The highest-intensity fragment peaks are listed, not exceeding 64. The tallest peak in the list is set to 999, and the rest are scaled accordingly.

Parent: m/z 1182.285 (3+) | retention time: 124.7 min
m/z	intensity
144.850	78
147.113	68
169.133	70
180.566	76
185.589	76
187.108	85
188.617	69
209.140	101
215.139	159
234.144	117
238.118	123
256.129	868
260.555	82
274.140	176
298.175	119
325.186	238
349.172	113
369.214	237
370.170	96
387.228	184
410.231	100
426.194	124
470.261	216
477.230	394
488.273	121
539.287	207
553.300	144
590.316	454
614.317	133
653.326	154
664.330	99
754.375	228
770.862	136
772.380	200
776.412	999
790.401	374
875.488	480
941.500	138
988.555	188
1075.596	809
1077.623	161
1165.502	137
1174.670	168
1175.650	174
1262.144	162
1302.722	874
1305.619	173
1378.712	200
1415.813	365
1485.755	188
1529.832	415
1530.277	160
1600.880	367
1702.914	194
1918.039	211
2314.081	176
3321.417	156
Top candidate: ATTITSGGTPVQIDNTAGSATANLGAVSLVK(+58.01)LQDSK
ID confidence: 0.75
Precursor neutral mass: 3543.833 Da
Annotation:
y1 +K: 147.113
y2 +S: 234.144
y3 +D: 349.172
y4 +Q: 477.230
y5 +L: 590.316
y6 +K(+58.01): 776.412
y7 +V: 875.488
y8 +L: 988.555
y9 +S: 1075.596
y10 +V: 1174.670
y12 +GA: 1302.722
y13 +L: 1415.813
y14 +N: 1529.832
y15 +A: 1600.880
y30^2+: 1485.755
b3 +ATT: 274.140
b4 +I: 387.228
b5 +T: 488.273
b9: 790.401
b3-H2O: 256.129
b4-H2O: 369.214
b5-H2O: 470.261
b7-H2O: 614.317
b9-H2O: 772.380
int(VS): 187.108
int(TI): 215.139
int(TPV): 298.175
int(PVQ): 325.186
int(PVQID): 553.300

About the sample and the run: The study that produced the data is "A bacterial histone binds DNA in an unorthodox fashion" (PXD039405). Conditions of this sample: organism: Bdellovibrio bacteriovorus; material: cells; extract: whole cell extract; method: Q Exactive, HCD, 120 min gradient. Enzymatic digestion was performed using trypsin. The peptide ions were fragmented by HCD.